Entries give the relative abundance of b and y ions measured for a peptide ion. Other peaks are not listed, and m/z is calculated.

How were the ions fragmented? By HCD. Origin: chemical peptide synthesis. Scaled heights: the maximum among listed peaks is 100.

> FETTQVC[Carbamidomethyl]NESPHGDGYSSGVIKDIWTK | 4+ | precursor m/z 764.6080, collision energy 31
<peaks>
147.113|31 = y1
248.160|29 = y2
277.118|100 = b2
378.166|22 = b3
434.240|26 = y3
452.269|10 = y7²⁺
530.313|5 = y9²⁺
547.324|19 = y4
573.830|7 = y10²⁺
588.297|11 = y16³⁺
607.272|8 = b5
662.351|26 = y5
706.341|8 = b6
784.030|11 = y21³⁺
790.446|29 = y6
813.412|8 = y15²⁺
817.053|6 = y22³⁺
881.942|8 = y16²⁺
893.422|10 = y24³⁺
903.530|16 = y7
930.468|31 = y17²⁺
1175.542|8 = y21²⁺
1225.076|8 = y22²⁺
</peaks>

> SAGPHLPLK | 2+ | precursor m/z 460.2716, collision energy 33
<peaks>
147.113|100 = y1
159.076|53 = b2
216.098|13 = b3
260.197|21 = y2
282.150|13 = b6²⁺
304.200|24 = y5²⁺
313.151|3 = b4
330.677|6 = b7²⁺
352.726|44 = y6²⁺
357.250|84 = y3
381.237|85 = y7²⁺
387.219|2 = b8²⁺
416.756|28 = y8²⁺
450.210|34 = b5
470.334|40 = y4
563.294|86 = b6
607.393|23 = y5
660.346|23 = b7
704.445|22 = y6
761.467|51 = y7
773.430|35 = b8
832.504|7 = y8
</peaks>

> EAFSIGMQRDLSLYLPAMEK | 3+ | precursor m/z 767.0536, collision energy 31
<peaks>
147.113|17 = y1
201.087|29 = b2
276.155|15 = y2
348.155|7 = b3
407.196|14 = y3
435.187|7 = b4
575.286|100 = y5
688.370|19 = y6
847.934|4 = y14²⁺
851.433|26 = y7
876.445|47 = y15²⁺
932.987|8 = y16²⁺
964.517|11 = y8
976.503|18 = y17²⁺
1050.037|7 = y18²⁺
1051.549|24 = y9
</peaks>

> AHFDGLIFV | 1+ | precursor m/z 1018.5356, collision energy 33
<peaks>
209.103|79 = b2
265.155|3 = y2
356.172|37 = b3
471.199|18 = b4
528.220|39 = b5
641.304|100 = b6
754.388|33 = b7
901.457|7 = b8
947.499|2 = y8
</peaks>

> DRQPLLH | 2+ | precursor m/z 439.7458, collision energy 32
<peaks>
156.077|100 = y1
249.127|2 = b4²⁺
269.161|9 = y2
272.135|4 = b2
382.232|3 = y6²⁺
400.194|9 = b3
479.298|2 = y4
497.247|1 = b4
610.331|14 = b5
723.415|22 = b6
</peaks>

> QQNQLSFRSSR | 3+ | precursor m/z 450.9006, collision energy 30
<peaks>
175.119|10 = y1
253.146|3 = y4²⁺
326.680|10 = y5²⁺
349.183|5 = y3
370.196|68 = y6²⁺
371.167|7 = b3
426.738|51 = y7²⁺
490.767|29 = y8²⁺
547.789|100 = y9²⁺
611.818|21 = y10²⁺
612.310|12 = b5
</peaks>

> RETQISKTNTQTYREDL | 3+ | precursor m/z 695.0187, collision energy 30
<peaks>
132.102|6 = y1
247.129|4 = y2
258.132|6 = b4²⁺
286.151|8 = b2
358.190|9 = b6²⁺
387.199|7 = b3
422.238|5 = b7²⁺
472.762|52 = b8²⁺
513.249|3 = y8²⁺
515.257|55 = b4
529.783|29 = b9²⁺
532.273|21 = y4
580.307|14 = b10²⁺
620.794|6 = y10²⁺
628.341|92 = b5
684.841|13 = y11²⁺
715.373|89 = b6
728.357|14 = y12²⁺
776.392|3 = b13²⁺
796.384|100 = y6
843.468|65 = b7
854.442|6 = b14²⁺
918.964|5 = b15²⁺
924.442|64 = y7
944.516|9 = b8
976.477|7 = b16²⁺
1025.490|63 = y8
1058.559|9 = b9
1139.533|60 = y9
1240.580|49 = y10
1368.675|3 = y11
1455.707|7 = y12
</peaks>

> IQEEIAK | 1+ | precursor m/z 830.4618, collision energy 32
<peaks>
147.113|25 = y1
242.150|34 = b2
331.234|29 = y3
460.277|15 = y4
500.235|100 = b4
589.319|20 = y5
613.319|40 = b5
684.356|29 = b6
</peaks>

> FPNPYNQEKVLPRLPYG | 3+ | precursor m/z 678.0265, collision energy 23
<peaks>
245.128|22 = b2
336.155|4 = y3
351.700|3 = y6²⁺
359.171|16 = b3
408.242|2 = y7²⁺
521.824|6 = y9²⁺
609.301|15 = b10²⁺
665.843|17 = b11²⁺
702.393|48 = y6
707.396|6 = y12²⁺
733.330|3 = b6
788.928|6 = y13²⁺
815.477|21 = y7
837.454|100 = y14²⁺
848.962|2 = b14²⁺
861.389|4 = b7
894.476|61 = y15²⁺
914.546|14 = y8
943.002|11 = y16²⁺
990.432|8 = b8
1042.641|3 = y9
1118.526|3 = b9
</peaks>

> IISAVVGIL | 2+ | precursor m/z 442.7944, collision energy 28
<peaks>
132.102|52 = y1
227.175|6 = b2
245.186|25 = y2
484.313|6 = b5
640.403|100 = b7
753.487|47 = b8
</peaks>

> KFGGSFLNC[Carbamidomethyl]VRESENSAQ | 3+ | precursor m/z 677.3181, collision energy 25
<peaks>
147.076|100 = y1
218.114|11 = y2
305.146|2 = y3
624.314|5 = b6
633.824|6 = b11²⁺
698.346|2 = b12²⁺
741.862|3 = b13²⁺
806.383|12 = b14²⁺
851.441|4 = b8
863.404|19 = b15²⁺
906.920|32 = b16²⁺
942.439|92 = b17²⁺
</peaks>

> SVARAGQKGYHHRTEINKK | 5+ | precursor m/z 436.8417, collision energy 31
<peaks>
147.113|100 = y1
187.108|49 = b2
207.627|2 = b4²⁺
243.145|15 = b5²⁺
258.145|3 = b3
275.208|15 = y2
342.533|11 = y8³⁺
388.220|21 = y9³⁺
389.251|8 = y3
414.246|11 = b4
442.574|4 = y10³⁺
444.767|10 = y7²⁺
461.581|34 = y11³⁺
502.335|6 = y4
509.775|6 = b10²⁺
513.296|54 = y8²⁺
560.289|9 = b15³⁺
565.973|3 = y14³⁺
578.305|9 = b11²⁺
581.826|31 = y9²⁺
589.652|9 = y15³⁺
635.998|6 = b17³⁺
663.357|13 = y10²⁺
665.365|10 = y17³⁺
670.363|5 = b7
691.868|50 = y11²⁺
755.916|9 = y12²⁺
1025.585|3 = y8
</peaks>

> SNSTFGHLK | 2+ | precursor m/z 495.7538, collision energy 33
<peaks>
147.113|100 = y1
202.082|56 = b2
227.642|6 = y4²⁺
260.197|30 = y2
397.256|13 = y3
454.277|31 = y4
601.346|46 = y5
702.393|35 = y6
789.425|89 = y7
</peaks>